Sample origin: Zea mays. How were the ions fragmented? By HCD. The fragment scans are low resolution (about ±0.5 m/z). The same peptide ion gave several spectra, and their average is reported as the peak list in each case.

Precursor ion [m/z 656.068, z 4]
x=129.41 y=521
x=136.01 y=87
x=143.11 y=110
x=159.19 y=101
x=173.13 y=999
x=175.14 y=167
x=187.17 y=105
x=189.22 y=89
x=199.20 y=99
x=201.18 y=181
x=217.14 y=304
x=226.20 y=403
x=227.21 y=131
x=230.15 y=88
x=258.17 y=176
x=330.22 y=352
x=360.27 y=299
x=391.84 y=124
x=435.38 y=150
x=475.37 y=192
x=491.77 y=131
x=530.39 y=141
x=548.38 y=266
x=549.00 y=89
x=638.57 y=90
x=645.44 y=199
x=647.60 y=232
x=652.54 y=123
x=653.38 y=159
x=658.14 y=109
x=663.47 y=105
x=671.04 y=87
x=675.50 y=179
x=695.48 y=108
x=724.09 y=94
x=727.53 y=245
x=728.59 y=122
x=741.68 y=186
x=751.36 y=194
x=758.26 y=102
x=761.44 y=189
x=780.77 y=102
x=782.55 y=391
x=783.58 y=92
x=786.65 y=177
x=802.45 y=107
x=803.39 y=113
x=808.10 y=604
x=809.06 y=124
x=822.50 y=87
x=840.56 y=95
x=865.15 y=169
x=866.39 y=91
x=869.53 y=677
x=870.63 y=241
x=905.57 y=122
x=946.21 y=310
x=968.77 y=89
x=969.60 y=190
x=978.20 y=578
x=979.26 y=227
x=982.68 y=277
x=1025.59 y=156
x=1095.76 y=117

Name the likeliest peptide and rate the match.
1. SLGLAPKPEASDDKDQFM[Oxidation]TVDGQR (confident, 99%)

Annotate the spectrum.
175.14 [y1], 360.27 [y3], 475.37 [y4], 675.50 [y6], 822.50 [y7], 969.60 [y8], 671.04 [y11²⁺], 865.15 [y15²⁺], 978.20 [y17²⁺], 808.10 [y22³⁺], 201.18 [b2], 258.17 [b3], 173.13 [a2]

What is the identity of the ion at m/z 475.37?
m/z 475.37 = y4; the last 4 residues (DGQR), charge 1+.

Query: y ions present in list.
y1, y3, y4, y6, y7, y8, y11, y15, y17 and y22.

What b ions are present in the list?
b2 and b3.

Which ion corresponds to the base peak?
The ion a2 accounts for m/z 173.13: the first 2 residues (SL), charge 1+, minus CO.